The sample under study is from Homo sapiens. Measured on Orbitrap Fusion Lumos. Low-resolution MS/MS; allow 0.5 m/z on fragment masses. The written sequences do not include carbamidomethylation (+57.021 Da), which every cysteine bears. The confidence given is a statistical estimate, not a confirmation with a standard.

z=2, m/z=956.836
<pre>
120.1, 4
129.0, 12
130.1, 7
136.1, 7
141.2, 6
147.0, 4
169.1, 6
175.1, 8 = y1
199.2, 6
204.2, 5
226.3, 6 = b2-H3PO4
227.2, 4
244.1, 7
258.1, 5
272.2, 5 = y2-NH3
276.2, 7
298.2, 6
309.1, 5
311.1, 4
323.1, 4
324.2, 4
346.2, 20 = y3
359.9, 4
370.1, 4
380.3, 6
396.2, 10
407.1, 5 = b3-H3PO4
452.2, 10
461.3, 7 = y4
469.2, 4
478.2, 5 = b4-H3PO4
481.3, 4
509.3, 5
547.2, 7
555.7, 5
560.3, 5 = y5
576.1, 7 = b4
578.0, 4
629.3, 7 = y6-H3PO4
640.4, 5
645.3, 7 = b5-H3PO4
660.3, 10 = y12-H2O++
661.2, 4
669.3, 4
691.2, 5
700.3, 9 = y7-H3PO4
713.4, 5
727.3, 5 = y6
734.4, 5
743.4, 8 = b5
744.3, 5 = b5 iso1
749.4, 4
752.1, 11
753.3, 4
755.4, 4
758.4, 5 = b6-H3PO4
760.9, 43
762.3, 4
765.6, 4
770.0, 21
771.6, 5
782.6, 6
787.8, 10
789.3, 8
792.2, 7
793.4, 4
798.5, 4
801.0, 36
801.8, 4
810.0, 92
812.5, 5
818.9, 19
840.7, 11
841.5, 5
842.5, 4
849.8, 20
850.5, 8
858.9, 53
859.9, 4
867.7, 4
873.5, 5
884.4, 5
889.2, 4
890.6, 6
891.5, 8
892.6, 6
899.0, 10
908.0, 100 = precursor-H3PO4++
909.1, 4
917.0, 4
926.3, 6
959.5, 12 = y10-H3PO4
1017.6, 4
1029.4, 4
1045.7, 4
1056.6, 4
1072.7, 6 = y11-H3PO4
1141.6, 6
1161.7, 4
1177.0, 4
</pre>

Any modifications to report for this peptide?
Yes. Present: phosphorylation on S1, phosphorylation on T3, phosphorylation on S5 and phosphorylation on S11.

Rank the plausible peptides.
S[+79.9663]RT[+79.9663]AS[+79.9663]LTSAAS[+79.9663]VDGNR (strong)

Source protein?
Protein NDRG2 (NDRG2, Q9UN36), residues 328 to 343.

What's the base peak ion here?
Assignment for m/z 908.0: precursor-H3PO4++, i.e. the whole peptide after loss of phosphoric acid.